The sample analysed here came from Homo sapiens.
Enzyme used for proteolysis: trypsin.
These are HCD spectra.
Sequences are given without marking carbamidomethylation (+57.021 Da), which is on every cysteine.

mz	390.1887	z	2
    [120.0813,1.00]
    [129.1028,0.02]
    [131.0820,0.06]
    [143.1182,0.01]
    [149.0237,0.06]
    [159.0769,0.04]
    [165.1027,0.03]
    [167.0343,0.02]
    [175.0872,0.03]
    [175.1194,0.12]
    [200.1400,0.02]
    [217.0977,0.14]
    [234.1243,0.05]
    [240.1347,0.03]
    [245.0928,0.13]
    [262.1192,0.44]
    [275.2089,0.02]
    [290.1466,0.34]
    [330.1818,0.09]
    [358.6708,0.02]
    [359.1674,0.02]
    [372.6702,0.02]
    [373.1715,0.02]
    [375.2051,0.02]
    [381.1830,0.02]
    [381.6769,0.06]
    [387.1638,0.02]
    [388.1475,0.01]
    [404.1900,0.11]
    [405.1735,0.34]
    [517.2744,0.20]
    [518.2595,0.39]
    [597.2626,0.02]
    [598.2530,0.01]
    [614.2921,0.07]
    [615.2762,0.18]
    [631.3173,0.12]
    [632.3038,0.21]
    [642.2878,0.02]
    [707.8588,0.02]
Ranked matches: {"FNIN[Deamidated]DR": "almost certain, 99%"}
Modifications: deamidation on N4
Elemental formula: C33H50N10O12
Mass error: +2.4 ppm
Explained intensity: 75%
Measured neutral mass: 778.363 Da
Residues the ladder does not order: none
Matched peaks:
    [120.0813,1.00] F immonium
    [129.1028,0.02] none
    [131.0820,0.06] none
    [143.1182,0.01] none
    [149.0237,0.06] none
    [159.0769,0.04] none
    [165.1027,0.03] none
    [167.0343,0.02] none
    [175.0872,0.03] none
    [175.1194,0.12] y1
    [200.1400,0.02] none
    [217.0977,0.14] none
    [234.1243,0.05] a2
    [240.1347,0.03] none
    [245.0928,0.13] b2-NH3
    [262.1192,0.44] b2
    [275.2089,0.02] none
    [290.1466,0.34] y2
    [330.1818,0.09] none
    [358.6708,0.02] none
    [359.1674,0.02] none
    [372.6702,0.02] none
    [373.1715,0.02] none
    [375.2051,0.02] b3
    [381.1830,0.02] parent-H2O(2+)
    [381.6769,0.06] parent-NH3(2+)
    [387.1638,0.02] y3-H2O
    [388.1475,0.01] y3-NH3
    [404.1900,0.11] none
    [405.1735,0.34] y3
    [517.2744,0.20] none
    [518.2595,0.39] y4
    [597.2626,0.02] none
    [598.2530,0.01] none
    [614.2921,0.07] y5-H2O
    [615.2762,0.18] y5-NH3
    [631.3173,0.12] none
    [632.3038,0.21] y5
    [642.2878,0.02] none
    [707.8588,0.02] none